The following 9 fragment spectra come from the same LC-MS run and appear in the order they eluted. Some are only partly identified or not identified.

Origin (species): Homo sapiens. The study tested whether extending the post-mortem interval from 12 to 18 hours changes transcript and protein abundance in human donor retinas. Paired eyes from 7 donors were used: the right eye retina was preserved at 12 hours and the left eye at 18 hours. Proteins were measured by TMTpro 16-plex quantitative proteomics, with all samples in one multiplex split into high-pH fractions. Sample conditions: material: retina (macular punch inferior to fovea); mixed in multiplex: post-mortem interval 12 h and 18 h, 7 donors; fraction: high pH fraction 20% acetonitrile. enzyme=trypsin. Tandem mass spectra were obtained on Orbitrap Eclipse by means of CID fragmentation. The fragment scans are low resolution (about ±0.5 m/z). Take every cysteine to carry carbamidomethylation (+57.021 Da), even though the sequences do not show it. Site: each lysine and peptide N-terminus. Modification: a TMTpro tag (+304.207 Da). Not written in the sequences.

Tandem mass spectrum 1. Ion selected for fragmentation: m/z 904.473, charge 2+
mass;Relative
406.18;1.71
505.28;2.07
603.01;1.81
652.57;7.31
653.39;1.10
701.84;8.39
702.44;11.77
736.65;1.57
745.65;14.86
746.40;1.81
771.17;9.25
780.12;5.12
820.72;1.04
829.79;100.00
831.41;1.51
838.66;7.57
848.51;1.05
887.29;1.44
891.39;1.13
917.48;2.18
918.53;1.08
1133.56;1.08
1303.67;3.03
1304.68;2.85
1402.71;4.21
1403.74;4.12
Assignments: 505.28 (y5), 917.48 (b6), 1133.56 (b8 +SE), 1303.67 (b10 +AV), 1402.71 (b11 +V), 918.53 (b6 M+1), 1304.68 (b10 M+1), 1403.74 (b11 M+1)
Peptide call: EQANAVSEAVVSSVN (fairly high)

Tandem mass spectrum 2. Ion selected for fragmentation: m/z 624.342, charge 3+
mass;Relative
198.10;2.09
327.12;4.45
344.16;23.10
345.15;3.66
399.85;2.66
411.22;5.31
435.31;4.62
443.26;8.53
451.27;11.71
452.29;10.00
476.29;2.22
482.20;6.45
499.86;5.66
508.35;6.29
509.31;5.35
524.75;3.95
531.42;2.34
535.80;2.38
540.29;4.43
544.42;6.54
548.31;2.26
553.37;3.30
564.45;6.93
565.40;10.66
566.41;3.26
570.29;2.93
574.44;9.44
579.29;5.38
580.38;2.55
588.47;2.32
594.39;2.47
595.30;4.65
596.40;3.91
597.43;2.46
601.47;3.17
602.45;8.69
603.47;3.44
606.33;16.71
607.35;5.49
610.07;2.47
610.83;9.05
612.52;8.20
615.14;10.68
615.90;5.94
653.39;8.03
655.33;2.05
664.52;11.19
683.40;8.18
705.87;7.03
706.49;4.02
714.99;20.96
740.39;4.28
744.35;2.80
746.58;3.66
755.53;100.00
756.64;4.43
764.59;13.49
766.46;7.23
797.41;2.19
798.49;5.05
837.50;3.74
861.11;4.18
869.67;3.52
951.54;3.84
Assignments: 344.16 (y3 +PNN), 443.26 (y4 +V), 544.42 (y5 +T), 744.35 (y7 +EA), 531.42 (b2 +LI), 602.45 (b3 +A), 798.49 (b5 +PV), 869.67 (b6 +A), 499.86 (b7++ +E), 664.52 (b10++ +EEA), 714.99 (b11++ +T), 764.59 (b12++ +V), 327.12 (y3-NH3), 755.53 (b12-H2O++), 574.44 (a3), 603.47 (b3 M+1)
Peptide call: LIAPVAEEEATVPNN (fairly high)

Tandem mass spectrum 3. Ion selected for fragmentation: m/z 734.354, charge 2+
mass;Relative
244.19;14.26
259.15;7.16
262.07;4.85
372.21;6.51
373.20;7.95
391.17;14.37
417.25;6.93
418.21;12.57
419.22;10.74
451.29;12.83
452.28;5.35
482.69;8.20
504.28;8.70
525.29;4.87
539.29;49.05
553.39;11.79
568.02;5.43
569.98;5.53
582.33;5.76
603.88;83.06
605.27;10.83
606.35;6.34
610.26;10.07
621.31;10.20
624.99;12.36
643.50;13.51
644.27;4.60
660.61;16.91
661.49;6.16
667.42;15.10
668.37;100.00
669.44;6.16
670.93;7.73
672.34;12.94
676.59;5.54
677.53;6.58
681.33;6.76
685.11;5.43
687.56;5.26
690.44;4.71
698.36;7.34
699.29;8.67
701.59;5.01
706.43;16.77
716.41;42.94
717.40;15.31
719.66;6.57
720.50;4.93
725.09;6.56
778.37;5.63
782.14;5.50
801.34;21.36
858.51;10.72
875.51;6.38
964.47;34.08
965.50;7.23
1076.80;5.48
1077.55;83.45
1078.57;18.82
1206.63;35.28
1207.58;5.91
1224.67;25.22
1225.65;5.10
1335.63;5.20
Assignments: 262.07 (y2 +EN), 391.17 (y3 +E), 504.28 (y4 +I), 667.42 (y5 +Y), 525.29 (b2 +GY), 672.34 (b3 +F), 801.34 (b4 +E), 964.47 (b5 +Y), 1077.55 (b6 +I), 1206.63 (b7 +E), 1335.63 (b8 +E), 244.19 (y2-H2O), 373.20 (y3-H2O), 778.37 (y6-H2O), 965.50 (b5 M+1), 1078.57 (b6 M+1), 1207.58 (b7 M+1)
Peptide call: GYFEYIEEN (high)

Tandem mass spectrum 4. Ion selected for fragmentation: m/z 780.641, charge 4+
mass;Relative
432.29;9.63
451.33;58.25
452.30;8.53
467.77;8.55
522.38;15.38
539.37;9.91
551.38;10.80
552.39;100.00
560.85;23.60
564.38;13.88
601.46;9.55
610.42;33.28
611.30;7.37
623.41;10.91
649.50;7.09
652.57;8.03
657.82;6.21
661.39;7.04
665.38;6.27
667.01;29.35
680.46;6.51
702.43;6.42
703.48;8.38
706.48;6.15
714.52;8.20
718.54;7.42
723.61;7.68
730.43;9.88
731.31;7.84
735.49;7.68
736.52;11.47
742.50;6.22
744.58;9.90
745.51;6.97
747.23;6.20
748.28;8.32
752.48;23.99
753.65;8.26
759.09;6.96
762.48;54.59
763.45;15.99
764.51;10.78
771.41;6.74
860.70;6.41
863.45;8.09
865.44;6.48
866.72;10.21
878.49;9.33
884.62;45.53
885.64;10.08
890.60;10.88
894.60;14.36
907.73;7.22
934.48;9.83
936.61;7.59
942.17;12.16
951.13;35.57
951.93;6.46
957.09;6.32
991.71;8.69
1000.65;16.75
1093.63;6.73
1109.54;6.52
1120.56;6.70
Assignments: 451.33 (y1 +K), 522.38 (y2 +A), 623.41 (y3 +T), 752.48 (y4 +E), 894.60 (y14++), 951.13 (y15++ +L), 1000.65 (y16++ +V), 1093.63 (y18++ +N[+0.9840]A), 649.50 (b4), 863.45 (b6 +DV), 934.48 (b7 +A), 1120.56 (b9 +N[+0.9840]A), 610.42 (b10++ +V), 735.49 (y4-NH3), 878.49 (y6-H2O), 942.17 (y15-H2O++), 452.30 (y1 M+1), 753.65 (y4 M+1)
Peptide call: AEGSDVAN[+0.9840]AVLDGADCIM[+15.9949]LSGETAK (fairly high)

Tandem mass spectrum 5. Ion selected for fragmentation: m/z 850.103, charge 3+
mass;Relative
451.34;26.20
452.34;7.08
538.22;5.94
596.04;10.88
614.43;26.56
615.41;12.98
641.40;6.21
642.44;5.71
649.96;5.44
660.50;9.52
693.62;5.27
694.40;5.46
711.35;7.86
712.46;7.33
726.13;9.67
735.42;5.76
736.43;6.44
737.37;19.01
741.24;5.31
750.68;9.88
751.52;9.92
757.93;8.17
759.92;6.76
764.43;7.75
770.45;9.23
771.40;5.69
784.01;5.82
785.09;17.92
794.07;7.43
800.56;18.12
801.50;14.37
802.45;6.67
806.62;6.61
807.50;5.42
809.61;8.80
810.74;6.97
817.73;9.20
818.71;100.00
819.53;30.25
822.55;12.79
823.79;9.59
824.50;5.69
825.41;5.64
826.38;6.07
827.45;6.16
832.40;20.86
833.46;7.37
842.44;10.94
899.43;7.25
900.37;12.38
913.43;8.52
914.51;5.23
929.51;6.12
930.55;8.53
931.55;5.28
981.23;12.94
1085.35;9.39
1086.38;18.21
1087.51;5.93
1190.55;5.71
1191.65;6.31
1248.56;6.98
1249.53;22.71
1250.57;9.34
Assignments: 842.44 (y8), 913.43 (y9 +A), 1190.55 (b9), 660.50 (b10++ +E), 726.13 (b11++ +M), 818.71 (b13++ +NA), 824.50 (y8-H2O), 809.61 (b13-H2O++), 914.51 (y9 M+1)
Peptide call: NVSTGDVNVEMNAAPGVDLTQL (low) / AEHEQEYIRRQLEEEQR at M+1 (very low)

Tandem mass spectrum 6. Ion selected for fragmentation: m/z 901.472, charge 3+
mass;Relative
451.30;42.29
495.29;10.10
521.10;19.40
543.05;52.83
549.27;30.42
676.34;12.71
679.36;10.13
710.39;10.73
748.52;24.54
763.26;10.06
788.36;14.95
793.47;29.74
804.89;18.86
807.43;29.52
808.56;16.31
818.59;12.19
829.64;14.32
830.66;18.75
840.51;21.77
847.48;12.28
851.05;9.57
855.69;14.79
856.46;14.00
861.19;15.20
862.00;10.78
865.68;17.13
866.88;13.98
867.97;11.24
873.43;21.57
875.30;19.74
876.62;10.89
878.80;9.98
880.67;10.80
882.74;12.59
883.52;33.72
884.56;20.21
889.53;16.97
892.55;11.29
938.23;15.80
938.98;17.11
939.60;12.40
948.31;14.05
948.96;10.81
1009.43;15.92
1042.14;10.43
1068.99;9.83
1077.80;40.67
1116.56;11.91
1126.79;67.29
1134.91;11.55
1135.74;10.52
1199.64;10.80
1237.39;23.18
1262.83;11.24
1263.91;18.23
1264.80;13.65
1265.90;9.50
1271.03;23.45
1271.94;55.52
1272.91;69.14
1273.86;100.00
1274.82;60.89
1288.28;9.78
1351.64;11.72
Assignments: 451.30 (y1 +K), 710.39 (y4 +SGD), 807.43 (y5 +P), 1116.56 (y8 +AD[+21.9819]T), 1042.14 (y17++), 1077.80 (y18++ +A), 549.27 (b2 +ED), 748.52 (b4 +AQ), 847.48 (b5 +V), 829.64 (b13++), 1126.79 (b19++), 939.60 (b15-H2O++), 808.56 (y5 M+1)
Peptide call: EDAQVAAEILEIADTPSGDK with a sodium ion in place of a proton (+21.982 Da) (unlocalised) (fairly high)

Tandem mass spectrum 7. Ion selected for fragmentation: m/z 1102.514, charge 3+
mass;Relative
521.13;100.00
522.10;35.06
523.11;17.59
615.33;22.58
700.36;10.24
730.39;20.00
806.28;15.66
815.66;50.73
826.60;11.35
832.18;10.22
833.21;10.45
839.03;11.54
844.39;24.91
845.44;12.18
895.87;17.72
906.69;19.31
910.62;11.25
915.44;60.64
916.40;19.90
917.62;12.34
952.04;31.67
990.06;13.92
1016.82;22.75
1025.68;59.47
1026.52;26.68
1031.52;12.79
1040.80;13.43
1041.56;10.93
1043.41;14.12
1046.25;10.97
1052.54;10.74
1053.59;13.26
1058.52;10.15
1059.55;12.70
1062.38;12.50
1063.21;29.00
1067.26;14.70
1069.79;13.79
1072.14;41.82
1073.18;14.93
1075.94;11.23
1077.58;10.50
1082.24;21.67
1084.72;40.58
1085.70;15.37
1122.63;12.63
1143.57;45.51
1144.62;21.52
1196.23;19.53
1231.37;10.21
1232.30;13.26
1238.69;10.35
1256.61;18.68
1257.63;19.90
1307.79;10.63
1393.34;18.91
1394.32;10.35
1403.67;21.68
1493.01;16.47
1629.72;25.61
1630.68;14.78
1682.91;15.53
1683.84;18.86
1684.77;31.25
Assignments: 615.33 (y5), 730.39 (y6 +D), 844.39 (y7 +N), 915.44 (y8 +A), 1143.57 (y10 +N[+0.9840]L), 1256.61 (y11 +L), 1403.67 (y12 +F), 839.03 (y14++ +CL), 1629.72 (b12), 952.04 (b14++ +CL), 1025.68 (b15++ +F), 1082.24 (b16++ +L), 1196.23 (b18++ +N[+0.9840]L), 1059.55 (y18-H2O++), 845.44 (y7 M+1), 916.40 (y8 M+1), 1144.62 (y10 M+1), 1630.68 (b12 M+1)
Peptide call: SDFEENGSMDNVCLFLN[+0.9840]LANDPTIER (medium) / SDFEENGSMDNVCLFLNLAN[+0.9840]DPTIER (very low)

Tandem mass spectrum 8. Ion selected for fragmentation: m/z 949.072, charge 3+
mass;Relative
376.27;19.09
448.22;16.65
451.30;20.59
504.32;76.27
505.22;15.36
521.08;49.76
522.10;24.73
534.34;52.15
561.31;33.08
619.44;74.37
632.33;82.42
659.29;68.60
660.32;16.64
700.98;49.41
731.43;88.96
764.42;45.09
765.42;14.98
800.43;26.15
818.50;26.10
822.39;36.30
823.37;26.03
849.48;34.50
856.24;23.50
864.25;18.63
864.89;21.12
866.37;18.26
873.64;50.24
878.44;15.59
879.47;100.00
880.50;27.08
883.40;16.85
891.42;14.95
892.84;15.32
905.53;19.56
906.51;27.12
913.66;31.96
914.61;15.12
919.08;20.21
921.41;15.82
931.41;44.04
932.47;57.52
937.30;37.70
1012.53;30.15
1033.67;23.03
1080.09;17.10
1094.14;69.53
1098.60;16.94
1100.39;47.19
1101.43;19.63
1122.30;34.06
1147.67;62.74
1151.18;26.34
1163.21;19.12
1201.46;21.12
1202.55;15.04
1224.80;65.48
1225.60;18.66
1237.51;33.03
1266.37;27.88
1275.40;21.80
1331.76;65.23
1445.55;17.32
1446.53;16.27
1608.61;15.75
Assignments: 659.29 (y6), 822.39 (y7 +Y), 937.30 (y8 +D), 1100.39 (y9 +Y), 1201.46 (y10 +T), 1445.55 (y12 +DE), 1608.61 (y13 +Y), 376.27 (b1 +A), 504.32 (b2 +Q), 764.42 (b4 +PY), 879.47 (b5 +D), 1237.51 (b8 +PNF), 873.64 (b12++), 1012.53 (b14++ +YD), 1094.14 (b15++ +Y), 1122.30 (b16++ +G), 1151.18 (b17++ +G), 1224.80 (b18++ +F), 1275.40 (b19++ +T), 505.22 (b2 M+1), 660.32 (y6 M+1), 765.42 (b4 M+1), 880.50 (b5 M+1), 1101.43 (y9 M+1), 1202.55 (y10 M+1), 1446.53 (y12 M+1)
Peptide call: AQPYDPNFYDETYDYGGFTM[+15.9949]M (low) / AQPYDPNFYDETYDYGGFTMM[+15.9949] (low)

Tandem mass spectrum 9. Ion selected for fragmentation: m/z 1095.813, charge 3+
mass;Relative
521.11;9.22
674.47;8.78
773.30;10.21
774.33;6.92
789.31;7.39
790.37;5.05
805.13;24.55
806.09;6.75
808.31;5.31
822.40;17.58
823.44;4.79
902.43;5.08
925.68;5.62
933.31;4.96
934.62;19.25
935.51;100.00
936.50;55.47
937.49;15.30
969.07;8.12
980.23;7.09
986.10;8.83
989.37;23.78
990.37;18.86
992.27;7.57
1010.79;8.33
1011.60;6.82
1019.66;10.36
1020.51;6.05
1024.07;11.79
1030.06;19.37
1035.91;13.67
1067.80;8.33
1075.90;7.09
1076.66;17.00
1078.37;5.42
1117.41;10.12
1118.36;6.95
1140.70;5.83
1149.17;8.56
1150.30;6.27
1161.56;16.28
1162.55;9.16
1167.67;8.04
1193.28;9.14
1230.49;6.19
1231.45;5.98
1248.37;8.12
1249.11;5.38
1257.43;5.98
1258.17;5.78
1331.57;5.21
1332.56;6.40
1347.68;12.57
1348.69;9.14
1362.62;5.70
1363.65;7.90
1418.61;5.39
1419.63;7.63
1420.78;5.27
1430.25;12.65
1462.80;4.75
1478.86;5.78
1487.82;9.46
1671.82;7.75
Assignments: 773.30 (y7), 902.43 (y8 +E), 989.37 (y9 +S), 1117.41 (y10 +Q), 1230.49 (y11 +L), 1331.57 (y12 +T), 1418.61 (y13 +S), 822.40 (b4), 935.51 (b5 +L), 1161.56 (b7 +PE), 1347.68 (b8 +W), 674.47 (b8++), 805.13 (b10++ +NF), 934.62 (b13++ +DGS), 1149.17 (b17++), 969.07 (b14-H2O++), 1019.66 (b15-H2O++), 1248.37 (b19-H2O++), 823.44 (b4 M+1), 936.50 (b5 M+1), 990.37 (y9 M+1), 1118.36 (y10 M+1), 1162.55 (b7 M+1), 1231.45 (y11 M+1), 1348.69 (b8 M+1)
Peptide call: CVEELPEWNFDGSSTLQSEGSNSDMY (fairly high)